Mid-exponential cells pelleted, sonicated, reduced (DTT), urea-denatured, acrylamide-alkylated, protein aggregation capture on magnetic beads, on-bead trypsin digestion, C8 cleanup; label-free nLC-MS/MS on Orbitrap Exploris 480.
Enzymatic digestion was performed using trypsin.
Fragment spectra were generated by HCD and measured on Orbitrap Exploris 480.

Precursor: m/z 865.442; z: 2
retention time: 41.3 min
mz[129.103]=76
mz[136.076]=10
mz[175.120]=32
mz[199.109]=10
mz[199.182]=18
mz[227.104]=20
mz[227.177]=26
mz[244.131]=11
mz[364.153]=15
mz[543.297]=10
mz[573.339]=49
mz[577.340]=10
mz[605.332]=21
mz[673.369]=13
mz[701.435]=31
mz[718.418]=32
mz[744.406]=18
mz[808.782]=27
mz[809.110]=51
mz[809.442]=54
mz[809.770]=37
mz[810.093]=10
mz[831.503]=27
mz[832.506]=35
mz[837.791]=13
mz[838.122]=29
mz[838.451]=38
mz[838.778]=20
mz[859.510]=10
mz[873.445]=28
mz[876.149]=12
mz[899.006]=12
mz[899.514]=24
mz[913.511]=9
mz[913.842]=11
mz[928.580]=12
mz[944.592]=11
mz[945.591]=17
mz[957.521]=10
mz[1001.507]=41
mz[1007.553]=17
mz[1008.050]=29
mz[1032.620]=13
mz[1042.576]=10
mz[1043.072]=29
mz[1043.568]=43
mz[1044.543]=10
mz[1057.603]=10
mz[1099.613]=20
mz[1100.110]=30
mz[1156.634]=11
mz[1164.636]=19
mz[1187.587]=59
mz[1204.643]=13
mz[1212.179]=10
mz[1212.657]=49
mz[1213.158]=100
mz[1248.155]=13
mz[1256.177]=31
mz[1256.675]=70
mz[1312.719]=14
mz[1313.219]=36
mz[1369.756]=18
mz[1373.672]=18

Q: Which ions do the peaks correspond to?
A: 175.12 -> y_1; 673.37 -> y_7; 744.41 -> y_8; 873.45 -> y_9; 1001.51 -> y_10; 1187.59 -> y_11; 1373.67 -> y_12; 244.13 -> b_3; 543.30 -> b_5; 129.10 -> a_2

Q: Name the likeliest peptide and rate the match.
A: VGSLWWQEAVAAAADR 0.99

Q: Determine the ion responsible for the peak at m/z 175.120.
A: Assignment for m/z 175.120: y_1, i.e. the last residue (R), charge 1+.

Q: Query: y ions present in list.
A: y1, y7, y8, y9, y10, y11 and y12.